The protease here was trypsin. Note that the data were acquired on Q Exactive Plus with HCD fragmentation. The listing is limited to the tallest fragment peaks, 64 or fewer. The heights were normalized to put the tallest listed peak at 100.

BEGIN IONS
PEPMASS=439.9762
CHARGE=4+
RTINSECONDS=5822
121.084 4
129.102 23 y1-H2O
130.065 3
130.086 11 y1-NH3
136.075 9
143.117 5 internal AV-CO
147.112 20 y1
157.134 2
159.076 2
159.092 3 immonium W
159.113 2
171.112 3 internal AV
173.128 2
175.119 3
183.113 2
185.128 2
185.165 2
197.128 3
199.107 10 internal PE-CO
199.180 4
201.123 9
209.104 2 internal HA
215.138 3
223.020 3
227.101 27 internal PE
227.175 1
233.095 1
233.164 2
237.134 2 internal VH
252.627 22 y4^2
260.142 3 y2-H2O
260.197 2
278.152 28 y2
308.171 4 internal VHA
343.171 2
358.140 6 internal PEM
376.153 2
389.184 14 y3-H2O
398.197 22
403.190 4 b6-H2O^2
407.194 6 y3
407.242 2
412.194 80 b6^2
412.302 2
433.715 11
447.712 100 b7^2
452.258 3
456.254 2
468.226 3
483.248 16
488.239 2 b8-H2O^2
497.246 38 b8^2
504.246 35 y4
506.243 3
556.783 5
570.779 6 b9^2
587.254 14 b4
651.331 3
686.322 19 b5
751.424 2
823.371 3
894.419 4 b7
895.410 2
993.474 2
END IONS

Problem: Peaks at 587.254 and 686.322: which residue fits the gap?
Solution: The observed gap, 99.068, agrees with the residue mass of valine (V), 99.068.

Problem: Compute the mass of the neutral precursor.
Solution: Subtract 1.00728 from the m/z and multiply the result by 4: 1755.876 Da.

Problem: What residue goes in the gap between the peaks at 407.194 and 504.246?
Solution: The observed gap, 97.052, agrees with the residue mass of proline (P), 97.053.

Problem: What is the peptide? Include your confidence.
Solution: ERWDVHAVFLPEMK
Confidence in the match: 99%

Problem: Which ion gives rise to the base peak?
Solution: What appears at m/z 447.712 is b7^2, namely the first 7 residues (ERWDVHA), charge 2+.

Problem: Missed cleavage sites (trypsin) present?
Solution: Uncut after R2; total 1.

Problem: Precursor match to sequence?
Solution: We calculate m/z 439.9764, so the error is -0.5 ppm.